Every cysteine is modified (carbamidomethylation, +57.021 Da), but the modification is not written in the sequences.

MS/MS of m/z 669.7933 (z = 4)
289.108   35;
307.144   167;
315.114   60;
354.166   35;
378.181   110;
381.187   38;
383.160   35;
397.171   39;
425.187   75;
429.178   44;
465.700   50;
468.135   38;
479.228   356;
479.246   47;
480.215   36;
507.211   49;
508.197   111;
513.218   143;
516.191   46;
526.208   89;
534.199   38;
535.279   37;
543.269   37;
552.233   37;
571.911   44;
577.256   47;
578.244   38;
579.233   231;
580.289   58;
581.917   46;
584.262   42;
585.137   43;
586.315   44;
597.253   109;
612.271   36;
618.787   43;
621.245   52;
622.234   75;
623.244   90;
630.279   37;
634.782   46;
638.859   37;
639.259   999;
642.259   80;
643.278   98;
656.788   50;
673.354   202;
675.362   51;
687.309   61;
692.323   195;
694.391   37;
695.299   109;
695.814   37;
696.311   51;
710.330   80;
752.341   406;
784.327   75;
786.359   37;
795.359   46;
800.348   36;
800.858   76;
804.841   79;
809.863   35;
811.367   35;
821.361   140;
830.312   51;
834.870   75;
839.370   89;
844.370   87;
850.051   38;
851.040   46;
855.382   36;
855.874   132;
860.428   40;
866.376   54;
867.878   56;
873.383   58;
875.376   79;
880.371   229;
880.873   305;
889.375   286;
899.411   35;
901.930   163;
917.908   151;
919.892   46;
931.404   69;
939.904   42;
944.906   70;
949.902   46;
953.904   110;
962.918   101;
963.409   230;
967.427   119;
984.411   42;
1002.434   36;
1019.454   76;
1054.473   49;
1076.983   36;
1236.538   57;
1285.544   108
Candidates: {"ECVHALEQTWHPECFLCTACK": "99%"}
Chemical formula: C114H170N32O35S4 | Calculated mass: 2675.1389 Da | Error: +1.9 ppm | Share of listed intensity explained: 54% | Bonds covered: 12 of 20 | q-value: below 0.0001 | Observed mass: 2675.144 Da | Stretches of unproven order: E1-H4, A5-L6, W10-H11, P12-C14, C20-K21
Fragment assignments: [(307.144, "y(2)"), (378.181, "y(3)"), (479.228, "y(4)"), (639.259, "y(5)"), (752.341, "y(6)"), (899.411, "y(7)"), (1285.544, "y(10)"), (643.278, "y(10)++"), (804.841, "y(12)++"), (526.208, "b(4)"), (710.330, "b(6)"), (839.370, "b(7)"), (967.427, "b(8)"), (696.311, "b(11)++"), (889.375, "b(14)++"), (962.918, "b(15)++"), (1019.454, "b(16)++"), (621.245, "y(5)-H2O"), (622.234, "y(5)-NH3"), (508.197, "b(4)-H2O"), (579.233, "b(5)-H2O"), (692.323, "b(6)-H2O"), (821.361, "b(7)-H2O"), (1236.538, "b(10)-H2O"), (687.309, "b(11)-H2O++"), (800.348, "b(13)-H2O++"), (880.371, "b(14)-H2O++"), (953.904, "b(15)-H2O++"), (534.199, "internal PECF"), (880.873, "b(14)-H2O++ isotope")]

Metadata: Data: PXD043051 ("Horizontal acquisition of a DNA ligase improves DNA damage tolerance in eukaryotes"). This sample is of Adineta vaga origin. Recorded for this sample: material: whole animal soluble protein extract. The peptides result from digestion with trypsin. Instrument = timsTOF Pro.